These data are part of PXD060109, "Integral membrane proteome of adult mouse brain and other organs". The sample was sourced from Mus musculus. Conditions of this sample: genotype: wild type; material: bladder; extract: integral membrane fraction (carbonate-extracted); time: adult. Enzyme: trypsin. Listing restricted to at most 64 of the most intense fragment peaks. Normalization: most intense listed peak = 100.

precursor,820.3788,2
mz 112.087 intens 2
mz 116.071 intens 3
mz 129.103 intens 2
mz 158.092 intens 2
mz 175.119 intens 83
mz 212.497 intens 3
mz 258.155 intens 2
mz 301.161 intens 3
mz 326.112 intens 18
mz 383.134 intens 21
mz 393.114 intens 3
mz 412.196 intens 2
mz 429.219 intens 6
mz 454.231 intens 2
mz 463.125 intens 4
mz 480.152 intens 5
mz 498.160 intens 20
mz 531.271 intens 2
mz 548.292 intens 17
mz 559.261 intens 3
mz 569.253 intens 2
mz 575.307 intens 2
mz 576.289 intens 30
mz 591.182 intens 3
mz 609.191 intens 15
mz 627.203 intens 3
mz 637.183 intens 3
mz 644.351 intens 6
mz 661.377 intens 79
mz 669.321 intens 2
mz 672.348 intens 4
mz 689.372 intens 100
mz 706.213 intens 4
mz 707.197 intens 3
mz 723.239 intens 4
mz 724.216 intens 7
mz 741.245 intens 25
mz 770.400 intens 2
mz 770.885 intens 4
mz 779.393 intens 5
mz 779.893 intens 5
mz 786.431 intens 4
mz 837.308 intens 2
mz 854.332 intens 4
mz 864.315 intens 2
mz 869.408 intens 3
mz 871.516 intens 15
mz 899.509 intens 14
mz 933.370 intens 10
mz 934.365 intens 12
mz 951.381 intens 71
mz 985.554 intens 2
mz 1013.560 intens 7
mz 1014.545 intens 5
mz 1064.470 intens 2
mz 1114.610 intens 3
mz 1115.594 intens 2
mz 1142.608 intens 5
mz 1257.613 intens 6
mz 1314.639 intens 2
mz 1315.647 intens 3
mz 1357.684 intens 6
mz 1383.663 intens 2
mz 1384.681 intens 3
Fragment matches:
m/z 175.119: y1
m/z 326.112: y2
m/z 383.134: y3
m/z 498.160: y4
m/z 627.203: y5
m/z 741.245: y6
m/z 854.332: y7
m/z 951.381: y8
m/z 1064.470: y9
m/z 258.155: b2
m/z 429.219: b4
m/z 576.289: b5
m/z 689.372: b6
m/z 786.431: b7
m/z 899.509: b8
m/z 1013.560: b9
m/z 1257.613: b11
m/z 1314.639: b12
m/z 158.092: y1-NH3
m/z 480.152: y4-H2O
m/z 609.191: y5-H2O
m/z 723.239: y6-H2O
m/z 724.216: y6-NH3
m/z 837.308: y7-NH3
m/z 933.370: y8-H2O
m/z 934.365: y8-NH3
m/z 412.196: b4-NH3
m/z 559.261: b5-NH3
m/z 672.348: b6-NH3
m/z 548.292: a5
m/z 661.377: a6
m/z 871.516: a8
m/z 985.554: a9
m/z 454.231: internal-PINE
m/z 569.253: internal-PINED
m/z 112.087: imm. R-NH3
m/z 1315.647: b12 isotope
Call: RTGNFIPINEDGC[Trioxidation]R [very likely, 90%]
Modified residues: trioxidation on C13
Chemical formula: C66H106N22O25S
Monoisotopic mass: 1638.7420 Da
Bond coverage: 11 of 13
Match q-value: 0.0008
Observed mass: 1638.743 Da
Order not fixed by the main ion series: R1-T2, G3-N4